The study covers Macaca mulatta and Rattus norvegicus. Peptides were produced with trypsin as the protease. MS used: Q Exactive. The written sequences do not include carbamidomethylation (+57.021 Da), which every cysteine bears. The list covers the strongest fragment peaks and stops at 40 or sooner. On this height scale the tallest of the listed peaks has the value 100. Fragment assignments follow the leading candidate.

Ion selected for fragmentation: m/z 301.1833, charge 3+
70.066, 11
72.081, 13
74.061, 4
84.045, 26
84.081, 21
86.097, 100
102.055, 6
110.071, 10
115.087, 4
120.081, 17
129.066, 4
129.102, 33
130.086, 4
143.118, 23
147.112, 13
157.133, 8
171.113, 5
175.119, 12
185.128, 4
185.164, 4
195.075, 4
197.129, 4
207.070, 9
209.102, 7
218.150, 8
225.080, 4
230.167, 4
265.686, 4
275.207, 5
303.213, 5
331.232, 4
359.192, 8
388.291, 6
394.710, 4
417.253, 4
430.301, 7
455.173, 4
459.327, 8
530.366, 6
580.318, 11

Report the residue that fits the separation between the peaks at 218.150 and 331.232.
A residue mass of 113.084, that of leucine or isoleucine (L/I), matches the observed gap of 113.082.

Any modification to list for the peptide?
None to report.

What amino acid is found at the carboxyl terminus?
It is lysine (K).

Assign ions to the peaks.
147.112 is y1, 74.061 is y1²⁺, 218.150 is y2, 331.232 is y3, 459.327 is y4, 230.167 is y4²⁺, 129.102 is y1-H2O, 130.086 is y1-NH3, 102.055 is a1, 84.045 is imm E-H2O, 84.081 is imm K-NH3, 86.097 is imm L/I

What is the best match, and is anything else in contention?
ELAEKLAK
Posterior probability: 90%
Not ruled out: none in contention

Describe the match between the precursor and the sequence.
Using the theoretical m/z of 301.1833, one obtains an error of 0.0 ppm.

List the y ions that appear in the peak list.
y1, y2, y3 and y4.